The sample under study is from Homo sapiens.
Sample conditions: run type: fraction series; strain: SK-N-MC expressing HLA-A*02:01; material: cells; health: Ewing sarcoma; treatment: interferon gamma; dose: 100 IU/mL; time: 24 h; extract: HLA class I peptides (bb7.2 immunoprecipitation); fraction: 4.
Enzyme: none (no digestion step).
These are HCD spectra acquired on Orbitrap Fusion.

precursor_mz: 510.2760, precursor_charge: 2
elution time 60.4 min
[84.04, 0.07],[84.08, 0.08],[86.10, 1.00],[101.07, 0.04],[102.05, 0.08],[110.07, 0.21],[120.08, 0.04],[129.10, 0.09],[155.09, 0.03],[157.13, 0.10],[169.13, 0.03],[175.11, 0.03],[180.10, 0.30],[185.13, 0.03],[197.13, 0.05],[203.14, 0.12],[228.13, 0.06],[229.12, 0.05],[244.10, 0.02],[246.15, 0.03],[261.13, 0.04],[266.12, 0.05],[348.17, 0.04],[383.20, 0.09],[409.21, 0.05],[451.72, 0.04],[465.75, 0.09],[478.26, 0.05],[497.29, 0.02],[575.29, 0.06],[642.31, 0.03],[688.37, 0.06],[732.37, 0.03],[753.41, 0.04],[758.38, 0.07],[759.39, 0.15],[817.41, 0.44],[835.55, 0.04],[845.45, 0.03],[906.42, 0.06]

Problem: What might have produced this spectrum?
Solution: KM[Oxidation]ALDIEIA [near certain]

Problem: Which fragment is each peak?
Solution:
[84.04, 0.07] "imm. E-H2O",[84.08, 0.08] "imm. K-NH3",[86.10, 1.00] "imm. L/I",[101.07, 0.04] "?",[102.05, 0.08] "imm. E",[110.07, 0.21] "?",[120.08, 0.04] "?",[129.10, 0.09] "?",[155.09, 0.03] "?",[157.13, 0.10] "?",[169.13, 0.03] "?",[175.11, 0.03] "?",[180.10, 0.30] "?",[185.13, 0.03] "y2-H2O",[197.13, 0.05] "?",[203.14, 0.12] "y2",[228.13, 0.06] "?",[229.12, 0.05] "int(LD)",[244.10, 0.02] "?",[246.15, 0.03] "?",[261.13, 0.04] "?",[266.12, 0.05] "?",[348.17, 0.04] "?",[383.20, 0.09] "?",[409.21, 0.05] "b7^2+",[451.72, 0.04] "?",[465.75, 0.09] "b8^2+",[478.26, 0.05] "?",[497.29, 0.02] "?",[575.29, 0.06] "b5",[642.31, 0.03] "?",[688.37, 0.06] "b6",[732.37, 0.03] "?",[753.41, 0.04] "b7-CH4SO",[758.38, 0.07] "?",[759.39, 0.15] "?",[817.41, 0.44] "b7",[835.55, 0.04] "?",[845.45, 0.03] "?",[906.42, 0.06] "?"

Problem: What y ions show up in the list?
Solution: y2.

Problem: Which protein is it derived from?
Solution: Alpha-internexin (INA, Q16352), residues 386 to 394 (not unique: other genes encoding it, 5).

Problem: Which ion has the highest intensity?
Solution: What appears at m/z 86.10 is imm. L/I, namely the immonium ion of leucine or isoleucine.